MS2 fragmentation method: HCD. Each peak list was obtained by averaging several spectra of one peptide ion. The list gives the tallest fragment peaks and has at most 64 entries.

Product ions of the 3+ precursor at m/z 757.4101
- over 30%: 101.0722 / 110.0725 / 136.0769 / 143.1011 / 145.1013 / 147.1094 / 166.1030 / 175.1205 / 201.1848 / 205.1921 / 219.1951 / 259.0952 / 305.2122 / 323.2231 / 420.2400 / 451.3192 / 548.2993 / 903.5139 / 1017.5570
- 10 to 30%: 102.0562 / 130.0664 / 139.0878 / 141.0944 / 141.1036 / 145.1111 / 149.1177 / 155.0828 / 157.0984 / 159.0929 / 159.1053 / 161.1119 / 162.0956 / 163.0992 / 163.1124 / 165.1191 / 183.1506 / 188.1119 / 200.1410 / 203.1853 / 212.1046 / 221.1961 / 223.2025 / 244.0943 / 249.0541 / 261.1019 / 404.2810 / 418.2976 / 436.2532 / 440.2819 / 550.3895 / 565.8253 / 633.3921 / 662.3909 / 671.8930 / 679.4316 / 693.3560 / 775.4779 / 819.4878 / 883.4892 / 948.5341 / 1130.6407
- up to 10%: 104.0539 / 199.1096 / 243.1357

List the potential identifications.
(+304.21)-DQLLENLQEGM(+15.99)EVK(+304.21)
P(correct): 0.99

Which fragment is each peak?
101.07 [immonium Q], 102.06 [immonium E], 104.05 [immonium M], 305.21 [intact tag], 420.24 [b1], 451.32 [y1], 548.30 [b2], 550.39 [y2], 633.39 [a3], 679.43 [y3], 819.49 [y5-CH4SO], 883.49 [y5], 903.51 [b5], 948.53 [y6-CH4SO], 1017.56 [b6], 1130.64 [b7]

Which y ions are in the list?
y1, y2, y3 and y5.

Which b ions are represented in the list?
b1, b2, b5, b6 and b7.

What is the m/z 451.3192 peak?
m/z: 451.3192 | Ion: y1 | Description: the last residue (K), charge 1+